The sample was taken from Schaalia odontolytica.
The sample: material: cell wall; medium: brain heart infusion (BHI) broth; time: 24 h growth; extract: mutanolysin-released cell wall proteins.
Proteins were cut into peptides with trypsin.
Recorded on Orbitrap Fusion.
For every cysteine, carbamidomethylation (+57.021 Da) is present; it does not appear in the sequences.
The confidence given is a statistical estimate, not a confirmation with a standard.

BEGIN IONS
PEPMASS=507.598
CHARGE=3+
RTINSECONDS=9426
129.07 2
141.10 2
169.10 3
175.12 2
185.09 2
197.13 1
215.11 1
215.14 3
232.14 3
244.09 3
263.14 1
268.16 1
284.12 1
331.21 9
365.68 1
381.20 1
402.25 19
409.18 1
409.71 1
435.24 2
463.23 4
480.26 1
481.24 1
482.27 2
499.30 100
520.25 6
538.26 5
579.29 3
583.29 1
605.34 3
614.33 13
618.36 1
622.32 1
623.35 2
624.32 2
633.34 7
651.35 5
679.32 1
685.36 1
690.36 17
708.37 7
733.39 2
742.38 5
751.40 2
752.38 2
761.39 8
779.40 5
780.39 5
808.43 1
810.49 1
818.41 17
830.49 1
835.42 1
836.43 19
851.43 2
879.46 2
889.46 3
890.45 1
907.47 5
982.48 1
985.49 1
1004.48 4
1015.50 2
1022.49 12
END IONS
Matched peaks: 129.07 (internal-GA), 141.10 (internal-PA-CO), 169.10 (internal-PA), 175.12 (y1), 215.11 (y2-NH3), 215.14 (a2), 232.14 (y2), 244.09 (internal-GAD), 268.16 (internal-PAV), 284.12 (internal-ADP), 331.21 (y3), 381.20 (b8-H2O²⁺), 402.25 (y4), 409.71 (b9-H2O²⁺), 463.23 (b4-H2O), 481.24 (b4), 482.27 (y5-NH3), 499.30 (y5), 520.25 (b5-H2O), 538.26 (b5), 614.33 (y6), 623.35 (a6), 633.34 (b6-H2O), 651.35 (b6), 685.36 (y7), 690.36 (b7-H2O), 708.37 (b7), 742.38 (y8), 761.39 (b8-H2O), 779.40 (b8), 808.43 (a9), 818.41 (b9-H2O), 836.43 (b9), 889.46 (b10-H2O), 907.47 (b10), 1004.48 (b11-H2O), 1022.49 (b11)
Best candidate: ELTHGLGAGADPAVGR
Match confidence: almost certain
Monoisotopic mass: 1519.7743 Da
Bond coverage: 12 of 15
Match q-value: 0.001
Protein match: Cell division protein FtsZ (ftsZ, A0A0V8RRM9)
Residues: 61-76
Species: Schaalia odontolytica
Measured neutral mass: 1519.772 Da
Order not fixed by the main ion series: E1-H4